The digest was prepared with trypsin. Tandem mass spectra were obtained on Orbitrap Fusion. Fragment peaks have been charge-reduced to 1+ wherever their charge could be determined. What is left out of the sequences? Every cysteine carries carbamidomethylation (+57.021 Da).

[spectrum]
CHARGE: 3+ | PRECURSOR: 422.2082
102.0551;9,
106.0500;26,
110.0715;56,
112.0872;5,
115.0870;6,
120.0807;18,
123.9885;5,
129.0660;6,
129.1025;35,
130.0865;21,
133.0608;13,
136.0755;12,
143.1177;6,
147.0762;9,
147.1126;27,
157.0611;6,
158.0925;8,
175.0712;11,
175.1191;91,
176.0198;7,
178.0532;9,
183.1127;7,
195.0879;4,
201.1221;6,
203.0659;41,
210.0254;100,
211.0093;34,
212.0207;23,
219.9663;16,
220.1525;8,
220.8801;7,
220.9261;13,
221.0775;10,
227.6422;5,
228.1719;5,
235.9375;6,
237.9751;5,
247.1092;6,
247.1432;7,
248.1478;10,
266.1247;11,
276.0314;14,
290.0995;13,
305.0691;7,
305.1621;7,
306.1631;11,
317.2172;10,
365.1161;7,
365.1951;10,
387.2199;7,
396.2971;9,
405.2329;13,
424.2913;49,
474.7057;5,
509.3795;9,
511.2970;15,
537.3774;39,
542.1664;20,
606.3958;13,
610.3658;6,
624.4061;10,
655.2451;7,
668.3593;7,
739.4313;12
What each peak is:
  147.1126 y1 +K
  317.2172 y3 +AV
  227.6422 y4 2+ +H
  511.2970 y5 +G
  610.3658 y6 +V
  542.1664 b4
  655.2451 b5 +I
  474.7057 b8 2+ +VGH
  129.1025 y1-H2O
  130.0865 y1-NH3
  228.1719 y2-H2O
  102.0551 immonium E
  110.0715 immonium H
Candidates:
1. DCHEIVGHAVK (confidence 0.99)
Molecular formula: C53H85N17O17S | Matched intensity: 22% | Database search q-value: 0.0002